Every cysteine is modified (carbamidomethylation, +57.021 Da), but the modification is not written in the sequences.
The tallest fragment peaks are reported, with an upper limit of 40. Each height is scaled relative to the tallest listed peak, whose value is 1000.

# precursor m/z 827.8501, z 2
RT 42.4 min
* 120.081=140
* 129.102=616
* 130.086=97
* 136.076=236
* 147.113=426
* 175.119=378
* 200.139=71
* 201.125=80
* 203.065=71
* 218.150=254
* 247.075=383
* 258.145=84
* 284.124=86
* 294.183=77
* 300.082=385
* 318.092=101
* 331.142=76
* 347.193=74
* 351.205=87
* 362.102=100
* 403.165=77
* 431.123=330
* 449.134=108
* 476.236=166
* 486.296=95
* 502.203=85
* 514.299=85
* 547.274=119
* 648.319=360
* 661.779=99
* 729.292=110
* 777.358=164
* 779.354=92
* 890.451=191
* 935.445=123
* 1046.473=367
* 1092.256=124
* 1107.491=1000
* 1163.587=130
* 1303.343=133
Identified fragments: 147.113 [y1], 218.150 [y2], 347.193 [y3], 476.236 [y4], 547.274 [y5], 648.319 [y6], 777.358 [y7], 890.451 [y8], 1107.491 [y10], 247.075 [b2], 362.102 [b3], 449.134 [b4], 129.102 [y1-H2O], 130.086 [y1-NH3], 200.139 [y2-H2O], 201.125 [y2-NH3], 431.123 [b4-H2O], 203.065 [internal DS], 300.082 [internal DDS-H2O], 318.092 [internal DDS], 331.142 [internal GCL], 403.165 [internal CLE]
Likeliest peptide: MDDSVGCLETAEEAK
Match confidence: 0.99
PTMs: only the fixed ones | Formula: C65H107N17O29S2 | Monoisotopic mass: 1653.6862 Da | Precursor mass error: -0.3 ppm | Neutral mass: 1653.686 Da | Order not shown by the fragments: M1-D2, G6-C7

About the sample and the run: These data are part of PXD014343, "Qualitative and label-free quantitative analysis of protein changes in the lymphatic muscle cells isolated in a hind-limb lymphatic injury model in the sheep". Sample source (organism): Ovis aries. Experimental condition: material: primary lymphatic muscle cells (cultured); medium: DMEM high glucose with 10% fetal bovine serum; pooling: cells pooled from three sheep by leg of origin. Digestion was done with trypsin. The spectra were recorded on Q Exactive.